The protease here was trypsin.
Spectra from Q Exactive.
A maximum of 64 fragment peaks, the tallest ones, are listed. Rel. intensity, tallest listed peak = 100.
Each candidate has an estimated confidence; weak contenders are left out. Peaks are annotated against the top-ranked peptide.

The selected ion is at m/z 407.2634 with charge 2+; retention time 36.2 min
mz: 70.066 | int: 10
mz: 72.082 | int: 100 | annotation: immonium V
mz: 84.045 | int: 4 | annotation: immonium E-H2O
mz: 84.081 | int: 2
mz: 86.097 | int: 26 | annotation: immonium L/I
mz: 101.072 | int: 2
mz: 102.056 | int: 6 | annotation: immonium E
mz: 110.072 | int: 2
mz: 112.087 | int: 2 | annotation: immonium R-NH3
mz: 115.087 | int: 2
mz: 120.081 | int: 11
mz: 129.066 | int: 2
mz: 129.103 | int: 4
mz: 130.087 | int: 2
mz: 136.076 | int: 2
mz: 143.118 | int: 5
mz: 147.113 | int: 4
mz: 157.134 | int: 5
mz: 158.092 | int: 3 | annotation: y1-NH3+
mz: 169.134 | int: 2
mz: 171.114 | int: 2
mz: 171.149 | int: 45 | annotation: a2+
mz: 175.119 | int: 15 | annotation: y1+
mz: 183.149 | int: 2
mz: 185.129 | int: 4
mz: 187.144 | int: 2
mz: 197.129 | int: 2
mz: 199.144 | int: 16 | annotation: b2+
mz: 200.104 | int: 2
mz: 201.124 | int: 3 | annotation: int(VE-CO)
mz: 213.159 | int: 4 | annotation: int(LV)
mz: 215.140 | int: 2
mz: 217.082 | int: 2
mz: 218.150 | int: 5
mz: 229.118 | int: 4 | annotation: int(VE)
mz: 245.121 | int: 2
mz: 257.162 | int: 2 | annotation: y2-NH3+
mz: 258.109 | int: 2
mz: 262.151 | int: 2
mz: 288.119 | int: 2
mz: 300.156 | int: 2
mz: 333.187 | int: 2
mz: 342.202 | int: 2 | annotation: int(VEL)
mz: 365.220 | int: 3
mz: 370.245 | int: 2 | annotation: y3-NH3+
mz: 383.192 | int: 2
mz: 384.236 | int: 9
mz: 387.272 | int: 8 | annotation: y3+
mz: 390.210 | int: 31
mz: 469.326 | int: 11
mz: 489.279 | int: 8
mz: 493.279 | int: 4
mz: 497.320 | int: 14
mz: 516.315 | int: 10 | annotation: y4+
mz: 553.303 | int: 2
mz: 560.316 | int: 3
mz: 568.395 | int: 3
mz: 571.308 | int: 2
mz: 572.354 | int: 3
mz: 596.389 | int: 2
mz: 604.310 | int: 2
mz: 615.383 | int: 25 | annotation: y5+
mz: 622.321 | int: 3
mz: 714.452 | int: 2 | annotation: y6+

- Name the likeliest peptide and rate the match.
  VVVELVR (99%)
Looks chimeric with: RLGGLVEGAFAK/3 at m/z 406.57, with 147.113 -> y1+, 218.150 -> y2+, 365.220 -> y3+, 384.236 -> b4+, 493.279 -> y5+, 497.320 -> b5+, 596.389 -> b6+, 622.321 -> y6+